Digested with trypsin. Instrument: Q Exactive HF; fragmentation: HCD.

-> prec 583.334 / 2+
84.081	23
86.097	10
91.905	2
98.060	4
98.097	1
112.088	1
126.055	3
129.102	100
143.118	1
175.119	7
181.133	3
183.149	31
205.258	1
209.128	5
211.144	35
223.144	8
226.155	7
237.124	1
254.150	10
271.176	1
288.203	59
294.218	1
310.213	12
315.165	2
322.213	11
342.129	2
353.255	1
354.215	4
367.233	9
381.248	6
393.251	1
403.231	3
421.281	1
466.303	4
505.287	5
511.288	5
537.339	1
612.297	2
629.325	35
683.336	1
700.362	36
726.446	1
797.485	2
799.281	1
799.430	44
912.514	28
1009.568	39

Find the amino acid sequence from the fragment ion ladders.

In neutral form, the 2+ precursor at m/z 583.334 has a mass of 1164.653 Da.

The y ladder begins at 19.018 (water plus a proton) and is read from the C-terminus:
y1 175.119: +156.101 = R
y2 288.203: +113.084 = L/I
y3 403.231: +115.028 = D
y5 629.325: +226.094 = a gap that fits E + P (order open)
y6 700.362: +71.037 = A
y7 799.430: +99.068 = V
y8 912.514: +113.084 = L/I
y9 1009.568: +97.054 = P
Remainder from the last y ion to MH+: 156.09 = V with the terminal +57.02

With a proton (1.007) as the starting point, the b ladder from the N-terminus reads:
b2 254.150: +253.143 = a gap that fits P + R (order open)
b3 367.233: +113.083 = L/I
b4 466.303: +99.070 = V
b5 537.339: +71.036 = A

Sequence with mass gaps: (+57.02)-VPLVA[226.094 Da]DLR. Mass does not tell L from I, so L stands for either.

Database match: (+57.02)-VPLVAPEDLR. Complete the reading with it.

226.094: PE, 226.095 by calculation
Peptide mass: 1164.650 Da (calculated).

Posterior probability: 90%
Assignments:
imm L/I 86.097
imm R-NH3 112.088
a(1) 129.102
y(1) 175.119
internal-PL-CO 183.149
internal-PL 211.144
a(2) 226.155
b(2) 254.150
y(2)-NH3 271.176
y(2) 288.203
internal-PLV 310.213
y(5)^2+ 315.165
internal-PED 342.129
b(3) 367.233
internal-PLVA 381.248
y(3) 403.231
b(4) 466.303
y(9)^2+ 505.287
b(5) 537.339
y(5)-NH3 612.297
y(5) 629.325
y(6)-NH3 683.336
y(6) 700.362
y(7) 799.430
y(8) 912.514
y(9) 1009.568